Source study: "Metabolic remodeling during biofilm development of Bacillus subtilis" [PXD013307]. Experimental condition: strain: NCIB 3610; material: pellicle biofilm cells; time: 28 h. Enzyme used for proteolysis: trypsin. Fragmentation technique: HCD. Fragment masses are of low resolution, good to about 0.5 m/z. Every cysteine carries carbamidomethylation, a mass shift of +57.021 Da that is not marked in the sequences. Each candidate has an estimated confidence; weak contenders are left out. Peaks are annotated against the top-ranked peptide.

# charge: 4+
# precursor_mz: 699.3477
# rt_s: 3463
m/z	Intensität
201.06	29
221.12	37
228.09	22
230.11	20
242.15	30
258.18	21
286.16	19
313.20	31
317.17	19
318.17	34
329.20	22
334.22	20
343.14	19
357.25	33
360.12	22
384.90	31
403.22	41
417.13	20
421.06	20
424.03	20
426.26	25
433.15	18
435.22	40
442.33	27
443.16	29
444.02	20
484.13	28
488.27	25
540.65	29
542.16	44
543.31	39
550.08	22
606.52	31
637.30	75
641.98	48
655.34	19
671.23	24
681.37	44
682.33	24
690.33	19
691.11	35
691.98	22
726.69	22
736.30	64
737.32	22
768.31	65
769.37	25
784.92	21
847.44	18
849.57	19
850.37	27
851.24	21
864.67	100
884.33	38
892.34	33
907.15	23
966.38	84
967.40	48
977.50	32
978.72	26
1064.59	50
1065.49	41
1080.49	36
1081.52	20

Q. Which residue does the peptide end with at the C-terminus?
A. R, that is, arginine.

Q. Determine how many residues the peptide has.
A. Number of residues: 26.

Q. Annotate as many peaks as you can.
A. y4 (433.15), y6 +TH (671.23), y7 +P (768.31), y8^2 +T (435.22), y9 +P (966.38), y10 +N (1080.49), y10^2 (540.65), y13^2 +VAM (691.11), y14^2 +A (726.69), b2 +VQ (228.09), b3 +T (329.20), b4 +N (443.16), b5 +V (542.16), b6 +L (655.34), b8 +ND (884.33), b6-H2O (637.30), y16^2 or y24-H2O^3 (850.37), y9 isotope (967.40), y10 isotope (1081.52)

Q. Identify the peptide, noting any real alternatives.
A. VQTNVLNDVIMDAVAMNPTPTHNGSR
Probability correct: 99%
Next best: none found